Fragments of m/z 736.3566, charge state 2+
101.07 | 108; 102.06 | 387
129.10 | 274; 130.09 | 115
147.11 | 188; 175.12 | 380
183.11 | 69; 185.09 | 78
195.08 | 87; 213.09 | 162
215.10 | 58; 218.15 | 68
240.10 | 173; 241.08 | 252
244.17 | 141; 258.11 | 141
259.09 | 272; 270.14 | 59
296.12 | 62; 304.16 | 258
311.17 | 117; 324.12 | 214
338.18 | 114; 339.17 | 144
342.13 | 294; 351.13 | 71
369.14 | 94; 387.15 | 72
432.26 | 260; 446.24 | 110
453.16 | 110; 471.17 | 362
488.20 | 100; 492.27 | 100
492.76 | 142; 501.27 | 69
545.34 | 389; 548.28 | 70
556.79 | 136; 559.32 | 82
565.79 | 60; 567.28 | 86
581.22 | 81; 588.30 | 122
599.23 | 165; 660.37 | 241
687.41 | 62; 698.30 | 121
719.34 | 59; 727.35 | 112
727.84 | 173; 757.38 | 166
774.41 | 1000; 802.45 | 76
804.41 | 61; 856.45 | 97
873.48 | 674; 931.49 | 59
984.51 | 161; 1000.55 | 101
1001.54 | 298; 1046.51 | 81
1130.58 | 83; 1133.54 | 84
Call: (pyro)-QTEEQVNDLKER
Estimated probability: 99%
Mods: cyclisation to pyroglutamate on the N-terminus
Molecular formula: C60H98N18O25
Error: +2.4 ppm
Explained intensity: 76%
Species: Homo sapiens
Neutral mass: 1470.699 Da
Stretches of unproven order: Q1-T2
Assignments:
101.07  imm Q
102.06  imm E
175.12  y_1
185.09  a_2
195.08  b_2-H2O
213.09  b_2
240.10  internal-EQ-H2O
241.08  internal-EE-H2O
258.11  internal-EQ
259.09  internal-EE
304.16  y_2
324.12  b_3-H2O
342.13  b_3
369.14  internal-EEQ-H2O
387.15  internal-EEQ
432.26  y_3
453.16  b_4-H2O
471.17  b_4
488.20  internal-TEEQ
492.27  y_8-H2O++
492.76  y_8-NH3++
501.27  y_8++
545.34  y_4
556.79  y_9-H2O++
565.79  y_9++
581.22  b_5-H2O
599.23  b_5
660.37  y_5
698.30  b_6
727.35  precursor-H2O++
727.84  precursor-NH3++
757.38  y_6-NH3
774.41  y_6
856.45  y_7-NH3
873.48  y_7
984.51  y_8-NH3
1001.54  y_8
1130.58  y_9

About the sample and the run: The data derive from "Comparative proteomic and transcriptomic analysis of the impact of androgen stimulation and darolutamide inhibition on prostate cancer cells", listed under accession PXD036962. Organism(s): Homo sapiens. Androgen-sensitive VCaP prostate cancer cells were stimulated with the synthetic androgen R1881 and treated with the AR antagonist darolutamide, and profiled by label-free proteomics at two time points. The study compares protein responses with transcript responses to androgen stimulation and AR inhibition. The sample: strain: VCaP; material: prostate cancer cell line. Protease: trypsin. MS instrument: Q Exactive Plus | fragmentation: HCD.